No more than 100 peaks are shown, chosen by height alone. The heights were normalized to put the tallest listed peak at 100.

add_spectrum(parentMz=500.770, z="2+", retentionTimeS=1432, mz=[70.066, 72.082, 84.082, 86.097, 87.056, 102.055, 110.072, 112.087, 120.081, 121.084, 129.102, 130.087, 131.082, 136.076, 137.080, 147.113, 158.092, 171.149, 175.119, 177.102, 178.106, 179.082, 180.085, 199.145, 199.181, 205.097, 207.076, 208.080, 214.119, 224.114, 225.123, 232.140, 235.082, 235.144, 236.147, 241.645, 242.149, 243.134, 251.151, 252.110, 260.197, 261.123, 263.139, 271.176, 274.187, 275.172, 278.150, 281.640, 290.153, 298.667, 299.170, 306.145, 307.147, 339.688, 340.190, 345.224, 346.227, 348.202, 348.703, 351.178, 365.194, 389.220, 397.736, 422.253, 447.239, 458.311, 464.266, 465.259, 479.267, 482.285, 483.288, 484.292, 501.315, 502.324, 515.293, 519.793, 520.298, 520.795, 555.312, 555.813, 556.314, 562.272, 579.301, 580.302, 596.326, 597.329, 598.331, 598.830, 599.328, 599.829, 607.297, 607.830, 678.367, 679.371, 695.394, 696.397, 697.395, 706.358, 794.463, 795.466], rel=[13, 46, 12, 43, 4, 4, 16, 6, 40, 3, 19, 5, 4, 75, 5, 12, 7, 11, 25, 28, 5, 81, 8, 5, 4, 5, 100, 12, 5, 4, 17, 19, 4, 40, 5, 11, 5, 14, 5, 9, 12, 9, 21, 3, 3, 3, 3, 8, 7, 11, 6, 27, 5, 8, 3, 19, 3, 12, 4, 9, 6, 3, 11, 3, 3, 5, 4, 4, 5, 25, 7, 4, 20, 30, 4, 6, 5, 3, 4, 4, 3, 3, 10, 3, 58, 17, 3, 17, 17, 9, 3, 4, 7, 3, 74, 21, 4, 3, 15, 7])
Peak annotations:
| m/z | ion |
|---|---|
| 175.119 | y1 |
| 232.140 | y2 |
| 345.224 | y3 |
| 482.285 | y4 |
| 241.645 | y4 2+ |
| 596.326 | y5 |
| 298.667 | y5 2+ |
| 695.394 | y6 |
| 348.202 | y6 2+ |
| 794.463 | y7 |
| 397.736 | y7 2+ |
| 207.076 | b1 |
| 306.145 | b2 |
| 158.092 | y1-NH3 |
| 465.259 | y4-NH3 |
| 579.301 | y5-NH3 |
| 290.153 | y5-NH3 2+ |
| 678.367 | y6-NH3 |
| 339.688 | y6-NH3 2+ |
| 389.220 | y7-NH3 2+ |
| 179.082 | a1 |
| 278.150 | a2 |
| 171.149 | int(VV-CO) |
| 199.145 | int(VV) |
| 214.119 | int(VN) |
| 224.114 | int(NH-CO) |
| 251.151 | int(HL) |
| 252.110 | int(NH) |
| 351.178 | int(VNH) |
| 365.194 | int(NHL) |
| 72.082 | V immonium |
| 86.097 | L/I immonium |
| 87.056 | N immonium |
| 110.072 | H immonium |
| 112.087 | R-NH3 immonium |
| 136.076 | Y immonium |
| 137.080 | Y immonium M+1 |
| 180.085 | a1 M+1 |
| 208.080 | b1 M+1 |
| 242.149 | y4 2+ M+1 |
| 299.170 | y5 2+ M+1 |
| 307.147 | b2 M+1 |
| 340.190 | y6-NH3 2+ M+1 |
| 346.227 | y3 M+1 |
| 348.703 | y6 2+ M+1 |
| 483.288 | y4 M+1 |
| 484.292 | y4 M+2 |
| 580.302 | y5-NH3 M+1 |
| 597.329 | y5 M+1 |
| 598.331 | y5 M+2 |
| 679.371 | y6-NH3 M+1 |
| 696.397 | y6 M+1 |
| 697.395 | y6 M+2 |
| 795.466 | y7 M+1 |
Candidate sequences:
#1 (carb)-YVVNHLGR [99%]
Mods: carbamylation on the N-terminus
Theoretical neutral mass: 999.5250 Da
Matched intensity: 67%
Species: Homo sapiens

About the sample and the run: The sample was sourced from Homo sapiens. Sample details: material: lung tissue; clinical group: lung squamous cell carcinoma tumor; method: label-free LC-MS/MS, Q Exactive, basic reversed-phase fractionation; fraction: bRPLC fraction 03. The digestion used trypsin. Tandem mass spectra were obtained by HCD.